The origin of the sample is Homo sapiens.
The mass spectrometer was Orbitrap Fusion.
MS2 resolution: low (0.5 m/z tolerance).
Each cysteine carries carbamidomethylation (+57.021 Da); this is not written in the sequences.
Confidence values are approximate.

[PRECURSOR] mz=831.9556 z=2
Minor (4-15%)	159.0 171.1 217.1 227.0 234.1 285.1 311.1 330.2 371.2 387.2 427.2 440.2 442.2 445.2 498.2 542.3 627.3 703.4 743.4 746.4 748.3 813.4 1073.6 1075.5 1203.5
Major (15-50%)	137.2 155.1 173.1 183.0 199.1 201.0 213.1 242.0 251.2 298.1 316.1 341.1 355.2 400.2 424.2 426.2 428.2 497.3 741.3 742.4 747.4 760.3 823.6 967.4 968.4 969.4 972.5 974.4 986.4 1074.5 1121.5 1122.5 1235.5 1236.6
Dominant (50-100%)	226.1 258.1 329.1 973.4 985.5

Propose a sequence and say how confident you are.
1) TGVAVNK(+8.01)PAEFTVDAK(+8.01) (prob. 0.99)

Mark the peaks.
* 155.1 = y1
* 159.0 = b2
* 226.1 = y2
* 258.1 = b3
* 311.1 = b4-18
* 329.1 = b4
* 341.1 = y3
* 400.2 = a5
* 428.2 = b5
* 440.2 = y4
* 542.3 = b6
* 703.4 = y13^2
* 747.4 = a8
* 968.4 = y9-17
* 969.4 = y9-17 M+1
* 985.5 = y9
* 986.4 = y9 M+1
* 1121.5 = y10
* 1235.5 = y11
* 1236.6 = y11 M+1

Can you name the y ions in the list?
y1, y2, y3, y4, y9, y10, y11 and y13.

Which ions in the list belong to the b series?
b2, b3, b4, b5 and b6.

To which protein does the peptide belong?
Filamin-A (FLNA, P21333), residues 685 to 700.